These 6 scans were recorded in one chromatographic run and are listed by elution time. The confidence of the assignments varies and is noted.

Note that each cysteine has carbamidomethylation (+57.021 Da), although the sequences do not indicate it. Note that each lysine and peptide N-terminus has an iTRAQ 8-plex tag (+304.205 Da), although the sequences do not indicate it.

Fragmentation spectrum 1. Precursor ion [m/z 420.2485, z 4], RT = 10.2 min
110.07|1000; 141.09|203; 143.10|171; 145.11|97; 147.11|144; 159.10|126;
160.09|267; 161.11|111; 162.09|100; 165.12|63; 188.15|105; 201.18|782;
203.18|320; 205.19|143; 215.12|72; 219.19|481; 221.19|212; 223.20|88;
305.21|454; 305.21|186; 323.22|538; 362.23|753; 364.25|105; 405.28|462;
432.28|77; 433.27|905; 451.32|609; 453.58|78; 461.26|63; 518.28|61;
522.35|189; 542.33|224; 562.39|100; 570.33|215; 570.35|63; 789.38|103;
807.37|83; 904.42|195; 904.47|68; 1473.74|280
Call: unassigned

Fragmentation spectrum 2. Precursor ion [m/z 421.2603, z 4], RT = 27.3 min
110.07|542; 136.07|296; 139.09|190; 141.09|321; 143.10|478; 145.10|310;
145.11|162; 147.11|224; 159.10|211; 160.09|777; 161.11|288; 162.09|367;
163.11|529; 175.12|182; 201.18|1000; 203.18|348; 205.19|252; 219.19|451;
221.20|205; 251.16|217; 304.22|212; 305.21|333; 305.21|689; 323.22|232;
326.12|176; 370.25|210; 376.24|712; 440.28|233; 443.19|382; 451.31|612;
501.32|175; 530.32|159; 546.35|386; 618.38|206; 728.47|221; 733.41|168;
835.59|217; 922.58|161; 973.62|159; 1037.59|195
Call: ALRDFNIPK
Estimated probability: 35%
Also possible: -
Ion assignments:
y1 451.31
y5 922.58
y6 1037.59
b1 376.24
b3^2+ 323.22

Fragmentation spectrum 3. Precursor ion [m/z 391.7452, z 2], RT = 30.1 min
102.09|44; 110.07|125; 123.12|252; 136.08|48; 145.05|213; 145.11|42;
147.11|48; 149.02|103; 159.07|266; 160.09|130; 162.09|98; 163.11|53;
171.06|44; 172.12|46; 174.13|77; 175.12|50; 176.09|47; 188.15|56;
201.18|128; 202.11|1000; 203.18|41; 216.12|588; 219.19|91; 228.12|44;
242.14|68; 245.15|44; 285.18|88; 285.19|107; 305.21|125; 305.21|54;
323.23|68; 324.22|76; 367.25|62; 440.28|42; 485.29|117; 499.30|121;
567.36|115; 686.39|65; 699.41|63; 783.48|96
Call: unassigned

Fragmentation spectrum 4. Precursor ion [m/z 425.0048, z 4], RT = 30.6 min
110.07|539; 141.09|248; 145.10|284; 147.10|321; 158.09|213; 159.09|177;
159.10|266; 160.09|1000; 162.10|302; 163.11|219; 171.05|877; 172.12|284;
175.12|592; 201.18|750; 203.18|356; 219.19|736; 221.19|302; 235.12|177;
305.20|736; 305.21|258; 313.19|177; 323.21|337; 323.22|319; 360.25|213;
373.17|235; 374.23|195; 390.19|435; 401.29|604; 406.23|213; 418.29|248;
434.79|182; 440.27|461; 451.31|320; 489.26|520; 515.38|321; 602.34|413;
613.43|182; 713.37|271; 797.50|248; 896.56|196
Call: no reliable match

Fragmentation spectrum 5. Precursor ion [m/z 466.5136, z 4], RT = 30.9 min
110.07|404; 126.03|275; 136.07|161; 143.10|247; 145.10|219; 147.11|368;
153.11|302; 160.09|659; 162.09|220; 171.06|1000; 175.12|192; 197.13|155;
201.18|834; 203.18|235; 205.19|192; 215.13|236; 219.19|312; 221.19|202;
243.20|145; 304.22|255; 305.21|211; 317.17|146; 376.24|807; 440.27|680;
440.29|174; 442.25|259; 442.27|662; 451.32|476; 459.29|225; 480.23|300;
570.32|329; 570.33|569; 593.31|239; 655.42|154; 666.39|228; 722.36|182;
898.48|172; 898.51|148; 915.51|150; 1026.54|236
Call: no reliable match

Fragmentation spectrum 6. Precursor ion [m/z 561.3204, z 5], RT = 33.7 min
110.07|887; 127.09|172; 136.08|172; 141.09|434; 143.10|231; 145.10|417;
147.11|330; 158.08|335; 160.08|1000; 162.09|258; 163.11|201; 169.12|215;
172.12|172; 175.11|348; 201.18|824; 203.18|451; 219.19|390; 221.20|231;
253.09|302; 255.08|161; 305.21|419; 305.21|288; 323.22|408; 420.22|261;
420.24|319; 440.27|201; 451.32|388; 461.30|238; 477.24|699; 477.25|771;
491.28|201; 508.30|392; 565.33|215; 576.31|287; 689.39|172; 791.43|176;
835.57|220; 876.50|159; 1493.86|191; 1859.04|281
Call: VGIYVEVDMFGLPVDTRRK
Estimated probability: 35%
Also possible: -
Ion assignments:
y1 451.32
y15^3+ 689.39
b2 461.30
immonium Y 136.08
intact tag 305.21

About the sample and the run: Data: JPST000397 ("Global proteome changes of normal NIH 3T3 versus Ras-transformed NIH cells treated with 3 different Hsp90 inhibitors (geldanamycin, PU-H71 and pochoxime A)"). Sample species: Mus musculus. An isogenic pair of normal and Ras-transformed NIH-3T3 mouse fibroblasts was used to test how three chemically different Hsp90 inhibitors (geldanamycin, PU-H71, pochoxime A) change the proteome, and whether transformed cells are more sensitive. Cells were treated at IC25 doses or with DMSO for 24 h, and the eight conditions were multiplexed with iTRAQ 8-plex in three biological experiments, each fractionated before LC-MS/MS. Conditions of this sample: material: cultured fibroblast cells; time: 24 h treatment; medium: DMEM with 10% fetal bovine serum; mixed in run: normal NIH-3T3 and Ras-transformed NIH-3T3 cells treated with vehicle (DMSO), geldanamycin, PU-H71 or pochoxime A. The peptides come from proteins digested with trypsin. Instrument of acquisition: TripleTOF 5600.